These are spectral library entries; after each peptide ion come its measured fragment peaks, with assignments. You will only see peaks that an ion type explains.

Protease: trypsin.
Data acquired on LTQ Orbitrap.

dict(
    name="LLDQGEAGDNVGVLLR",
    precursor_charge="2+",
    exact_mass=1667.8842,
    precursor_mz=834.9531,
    x=[175.118,199.182,227.175,342.208,401.289,510.254,557.383,656.433,770.496,942.524,1013.578,1199.632],
    y=[365,622,275,315,276,554,450,287,449,844,768,999],
    annotation=["y1","a2","b2","b3","y3","b5-NH3","y5","y6","y7","y9","y10","y12"]
)
Probability: 99%

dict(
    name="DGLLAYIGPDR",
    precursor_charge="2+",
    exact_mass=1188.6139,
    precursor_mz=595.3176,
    x=[136.076,175.119,273.124,286.141,444.223,557.300,720.365,791.412,904.490],
    y=[345,319,165,582,543,499,680,999,706],
    annotation=["immonium Y","y1","y2-NH3","b3","y4","y5","y6","y7","y8"]
)
Probability: 99%

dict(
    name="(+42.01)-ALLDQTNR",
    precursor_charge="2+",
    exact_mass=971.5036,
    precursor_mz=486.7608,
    x=[158.092,175.120,199.145,201.124,209.130,227.139,229.120,244.092,272.135,289.162,357.177,373.182,390.211,500.258,501.245,518.270,615.289,616.276,633.297,728.368,729.353,746.381,859.470],
    y=[19,82,747,15,42,236,19,20,33,36,15,32,95,47,95,450,22,66,745,31,61,999,100],
    annotation=["y1-NH3","y1","a2","LD-CO internal","b2-H2O","b2","LD internal","DQ internal","y2-NH3","y2","LDQ internal","y3-NH3","y3","y4-H2O","y4-NH3","y4","y5-H2O","y5-NH3","y5","y6-H2O","y6-NH3","y6","y7"]
)
Probability: 99%

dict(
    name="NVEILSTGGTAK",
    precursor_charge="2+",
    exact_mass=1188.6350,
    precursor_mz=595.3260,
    x=[129.102,147.113,186.124,197.093,214.119,215.139,218.151,243.134,326.139,343.161,376.216,433.245,456.240,534.297,621.321,734.409,847.490,954.498,958.535,959.514,976.535],
    y=[71,64,999,54,480,72,52,66,82,419,83,158,66,212,535,592,407,59,148,59,844],
    annotation=["y1-H2O","y1","a2","b2-NH3","b2","EI-CO internal","y2","EI internal","b3-NH3","b3","y4","y5","b4","y6","y7","y8","y9","b10-H2O","y10-H2O","y10-NH3","y10"]
)
Probability: 99%

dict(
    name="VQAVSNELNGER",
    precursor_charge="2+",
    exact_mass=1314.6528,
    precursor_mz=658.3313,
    x=[175.119,200.102,211.108,228.135,299.172,588.312,599.803,717.349,831.401,901.391,918.427,1017.500,1088.544,1199.574],
    y=[175,67,125,445,390,182,119,75,178,86,744,427,999,72],
    annotation=["y1","QA internal","b2-NH3","b2","b3","y5","y11-H2O++","y6","y7","y8-NH3","y8","y9","y10","y11-NH3"]
)
Probability: 90%